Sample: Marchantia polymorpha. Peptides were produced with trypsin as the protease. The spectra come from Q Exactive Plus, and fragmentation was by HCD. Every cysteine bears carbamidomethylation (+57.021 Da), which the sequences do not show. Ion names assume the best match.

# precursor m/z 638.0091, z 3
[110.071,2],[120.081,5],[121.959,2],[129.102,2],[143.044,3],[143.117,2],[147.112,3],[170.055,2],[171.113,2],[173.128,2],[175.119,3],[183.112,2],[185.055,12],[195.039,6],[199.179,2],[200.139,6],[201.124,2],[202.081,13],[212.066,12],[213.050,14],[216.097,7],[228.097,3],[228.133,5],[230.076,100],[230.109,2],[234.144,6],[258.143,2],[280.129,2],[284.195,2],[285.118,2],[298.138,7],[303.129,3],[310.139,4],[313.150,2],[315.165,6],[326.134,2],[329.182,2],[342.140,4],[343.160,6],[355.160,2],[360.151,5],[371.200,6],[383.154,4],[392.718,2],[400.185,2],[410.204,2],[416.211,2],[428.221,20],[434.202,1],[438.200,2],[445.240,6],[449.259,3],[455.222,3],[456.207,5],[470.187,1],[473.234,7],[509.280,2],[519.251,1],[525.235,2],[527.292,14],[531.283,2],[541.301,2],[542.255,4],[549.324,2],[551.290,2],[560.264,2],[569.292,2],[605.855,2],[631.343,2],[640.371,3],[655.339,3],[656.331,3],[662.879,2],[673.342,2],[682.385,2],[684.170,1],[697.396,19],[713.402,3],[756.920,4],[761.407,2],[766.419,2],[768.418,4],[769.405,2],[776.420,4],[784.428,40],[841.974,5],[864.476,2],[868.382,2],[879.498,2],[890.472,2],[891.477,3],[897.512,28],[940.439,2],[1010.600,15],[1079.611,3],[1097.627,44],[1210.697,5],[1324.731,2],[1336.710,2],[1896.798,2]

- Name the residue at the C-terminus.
  The residue is lysine (K).

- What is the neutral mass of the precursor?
  In daltons, 1911.005, from (m/z − 1.00728) × 3.

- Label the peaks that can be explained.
  147.112 is y1 +K, 234.144 is y2 +S, 371.200 is y3 +H, 428.221 is y4 +G, 527.292 is y5 +V, 640.371 is y6 +I, 697.396 is y7 +G, 784.428 is y8 +S, 392.718 is y8^2+, 897.512 is y9 +L, 449.259 is y9^2+, 1010.600 is y10 +L, 1097.627 is y11 +S, 549.324 is y11^2+, 1210.697 is y12 +I, 605.855 is y12^2+, 662.879 is y13^2+ +N, 713.402 is y14^2+ +T, 756.920 is y15^2+ +S, 841.974 is y17^2+ +IG, 230.076 is b2 +DN, 343.160 is b3 +I, 400.185 is b4 +G, 129.102 is y1-H2O, 509.280 is y5-H2O, 766.419 is y8-H2O, 879.498 is y9-H2O, 1079.611 is y11-H2O, 776.420 is y16-H2O^2+, 890.472 is y18-NH3^2+, 212.066 is b2-H2O, 213.050 is b2-NH3, 326.134 is b3-NH3, 383.154 is b4-NH3, 470.187 is b5-NH3, 202.081 is a2, 315.165 is a3, 143.117 is IG-CO internal, 171.113 is IG internal, 173.128 is IS-CO internal, 183.112 is IS-H2O internal, 200.139 is NI-CO internal, 201.124 is IS internal, 216.097 is TN internal, 228.133 is NI internal, 258.143 is IGS internal, 285.118 is STN-H2O internal, 303.129 is STN internal, 329.182 is TNI internal, 360.151 is GSTN internal, 416.211 is STNI internal, 110.071 is immonium H

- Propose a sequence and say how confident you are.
  DNIGSTNISLLSGIVGHSK
Conf.: 0.99

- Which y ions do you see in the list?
  y1, y2, y3, y4, y5, y6, y7, y8, y9, y10, y11, y12, y13, y14, y15 and y17.

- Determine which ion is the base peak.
  Peak at m/z 230.076, assigned b2: the first 2 residues (DN), charge 1+.